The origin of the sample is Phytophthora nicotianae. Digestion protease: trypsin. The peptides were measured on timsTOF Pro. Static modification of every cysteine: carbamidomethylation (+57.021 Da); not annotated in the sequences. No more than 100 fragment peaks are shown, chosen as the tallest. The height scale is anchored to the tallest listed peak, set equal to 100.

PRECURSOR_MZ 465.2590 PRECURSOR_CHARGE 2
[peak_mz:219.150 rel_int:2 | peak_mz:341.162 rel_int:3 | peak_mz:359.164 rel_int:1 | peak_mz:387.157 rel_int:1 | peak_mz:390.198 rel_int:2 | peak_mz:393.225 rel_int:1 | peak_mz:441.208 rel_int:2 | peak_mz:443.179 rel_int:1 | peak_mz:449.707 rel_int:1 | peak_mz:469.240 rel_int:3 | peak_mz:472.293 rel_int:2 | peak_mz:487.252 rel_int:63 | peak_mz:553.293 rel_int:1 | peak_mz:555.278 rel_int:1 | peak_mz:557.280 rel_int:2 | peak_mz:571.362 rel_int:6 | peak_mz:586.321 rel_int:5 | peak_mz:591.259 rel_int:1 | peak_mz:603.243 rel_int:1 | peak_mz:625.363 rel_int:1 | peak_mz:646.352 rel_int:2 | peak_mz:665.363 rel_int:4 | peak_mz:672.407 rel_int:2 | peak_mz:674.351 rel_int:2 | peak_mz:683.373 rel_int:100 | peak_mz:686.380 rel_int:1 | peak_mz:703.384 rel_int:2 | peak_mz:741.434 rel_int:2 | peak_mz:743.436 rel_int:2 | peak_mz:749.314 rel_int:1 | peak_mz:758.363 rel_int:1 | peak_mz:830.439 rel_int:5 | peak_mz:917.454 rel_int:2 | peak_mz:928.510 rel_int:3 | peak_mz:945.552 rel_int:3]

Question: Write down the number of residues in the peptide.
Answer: Peptide length = 9 residues.

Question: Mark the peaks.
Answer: 683.373 y7, 487.252 y5, 586.321 y6, 830.439 y8, 665.363 y7-H2O, 469.240 y5-H2O, 390.198 y4, 219.150 a2

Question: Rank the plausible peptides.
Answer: VFPVPGGEK [very strong, 99%]

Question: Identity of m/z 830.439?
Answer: It is y8 at m/z 830.439: the last 8 residues (FPVPGGEK), charge 1+.

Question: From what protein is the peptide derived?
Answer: ABC transporter domain-containing protein (L914_07844, W2NIB9), residues 696 to 704 (other genes whose proteins hold it: 8).

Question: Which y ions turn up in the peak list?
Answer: y4, y5, y6, y7 and y8.